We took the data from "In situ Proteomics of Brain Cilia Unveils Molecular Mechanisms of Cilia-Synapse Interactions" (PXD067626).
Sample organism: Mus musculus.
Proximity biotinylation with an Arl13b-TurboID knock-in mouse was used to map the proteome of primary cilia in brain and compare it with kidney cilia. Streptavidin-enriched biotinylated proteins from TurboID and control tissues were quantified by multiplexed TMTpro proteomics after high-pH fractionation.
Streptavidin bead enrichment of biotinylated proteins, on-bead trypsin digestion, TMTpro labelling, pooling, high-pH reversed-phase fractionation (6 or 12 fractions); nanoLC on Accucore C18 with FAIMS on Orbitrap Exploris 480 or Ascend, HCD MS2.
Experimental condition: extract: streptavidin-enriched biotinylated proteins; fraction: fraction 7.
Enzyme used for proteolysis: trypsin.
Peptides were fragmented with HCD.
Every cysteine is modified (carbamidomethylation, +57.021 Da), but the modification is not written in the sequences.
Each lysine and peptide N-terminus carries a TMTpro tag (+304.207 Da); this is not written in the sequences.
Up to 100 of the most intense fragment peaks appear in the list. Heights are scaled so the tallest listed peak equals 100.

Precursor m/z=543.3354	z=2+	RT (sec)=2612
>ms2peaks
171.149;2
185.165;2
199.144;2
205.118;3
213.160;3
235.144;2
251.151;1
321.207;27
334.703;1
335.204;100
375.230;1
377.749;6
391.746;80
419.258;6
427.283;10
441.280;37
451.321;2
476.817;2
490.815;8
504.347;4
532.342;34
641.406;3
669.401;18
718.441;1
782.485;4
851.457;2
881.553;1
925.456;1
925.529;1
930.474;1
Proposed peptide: NLHLVVS, 90% / NIHLVVS, 5%
Formula: C43[13C]7H85N11[15N]2O13
Calculated monoisotopic mass: 1084.6565 Da
Mass error: -0.3 ppm
Precursor neutral mass: 1084.656 Da
Order taken from the database: none
Peaks accounted for under the best match:
int. VV-CO: 171.15
int. LV-CO: 185.17
int. VV: 199.14
y2: 205.12
int. LV: 213.16
int. LH: 251.15
b4 2+: 391.75
b1: 419.26
b5 2+: 441.28
b6 2+: 490.82
a2: 504.35
b2: 532.34
a3: 641.41
b3: 669.40
b4: 782.49
b5: 881.55